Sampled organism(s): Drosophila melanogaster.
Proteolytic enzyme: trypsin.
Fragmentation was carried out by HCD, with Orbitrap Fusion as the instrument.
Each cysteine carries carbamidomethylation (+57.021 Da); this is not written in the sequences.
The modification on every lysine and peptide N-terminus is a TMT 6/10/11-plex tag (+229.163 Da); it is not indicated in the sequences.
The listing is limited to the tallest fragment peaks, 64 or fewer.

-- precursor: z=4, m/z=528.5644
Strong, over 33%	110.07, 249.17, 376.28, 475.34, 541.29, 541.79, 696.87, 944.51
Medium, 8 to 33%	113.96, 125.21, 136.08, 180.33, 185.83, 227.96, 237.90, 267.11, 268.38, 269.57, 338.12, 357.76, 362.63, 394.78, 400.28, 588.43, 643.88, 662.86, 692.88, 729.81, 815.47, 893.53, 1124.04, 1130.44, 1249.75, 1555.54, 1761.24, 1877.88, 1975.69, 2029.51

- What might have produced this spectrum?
  #1 ITELEEHIESLIVK (firm)

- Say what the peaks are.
  Imm-H (110.07), int EH (267.11), y(1)+ (376.28), y(5)++ (394.78), y(2)+ (475.34), b(7)++ (541.29), b(7)++ M+1 (541.79), y(3)+ (588.43), b(10)-H2O++ (696.87), b(5)+ (815.47), b(6)+ (944.51)

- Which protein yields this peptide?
  Paramyosin, long form (Prm, P35415), residues 326 to 339.

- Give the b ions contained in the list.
  b5, b6 and b7.

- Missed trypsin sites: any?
  Zero missed sites.